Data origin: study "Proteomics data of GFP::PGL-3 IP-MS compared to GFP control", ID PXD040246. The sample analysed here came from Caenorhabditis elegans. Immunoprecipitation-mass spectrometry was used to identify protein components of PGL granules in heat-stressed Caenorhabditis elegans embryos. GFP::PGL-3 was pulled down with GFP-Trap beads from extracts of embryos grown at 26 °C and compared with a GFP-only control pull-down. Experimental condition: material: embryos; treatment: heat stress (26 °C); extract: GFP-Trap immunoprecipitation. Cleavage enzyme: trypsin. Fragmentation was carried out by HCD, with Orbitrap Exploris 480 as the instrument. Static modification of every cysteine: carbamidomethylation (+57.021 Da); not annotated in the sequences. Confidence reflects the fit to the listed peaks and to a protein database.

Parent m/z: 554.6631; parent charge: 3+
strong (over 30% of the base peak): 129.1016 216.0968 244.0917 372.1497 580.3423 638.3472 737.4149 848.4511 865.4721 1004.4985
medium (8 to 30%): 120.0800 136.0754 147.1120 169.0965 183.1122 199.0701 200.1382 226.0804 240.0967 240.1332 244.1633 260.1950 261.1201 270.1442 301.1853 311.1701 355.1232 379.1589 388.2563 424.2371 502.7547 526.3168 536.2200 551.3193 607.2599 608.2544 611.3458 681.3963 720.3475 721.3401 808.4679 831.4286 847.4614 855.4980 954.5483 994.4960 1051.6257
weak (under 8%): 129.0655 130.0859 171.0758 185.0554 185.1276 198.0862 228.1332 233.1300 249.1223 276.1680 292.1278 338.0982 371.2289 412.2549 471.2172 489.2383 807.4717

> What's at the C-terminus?
Residue: lysine (K).

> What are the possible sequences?
KATPAAAPVFKPAPAPK
Est. probability: 0.99

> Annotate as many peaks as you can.
imm. F 120.08, y1-H2O 129.10, y1-NH3 130.09, y1 147.11, b2-NH3 183.11, b2 200.14, int(PAA) 240.13, y2 244.16, int(ATP) 270.14, b3 301.19, int(PAAA) 311.17, y4 412.25, y10^2+ 526.32, y6 580.34, b7 611.35, y14^2+ 681.40, b9 807.47, b9 isotope 808.47, y8 855.50, b10 954.55, y10 1051.63

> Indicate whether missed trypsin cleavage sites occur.
Yes, 1: after K1.

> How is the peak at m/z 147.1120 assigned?
The ion at m/z 147.1120 is y1, corresponding to the last residue (K), charge 1+.

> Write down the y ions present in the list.
y1, y2, y4, y6, y8, y10 and y14.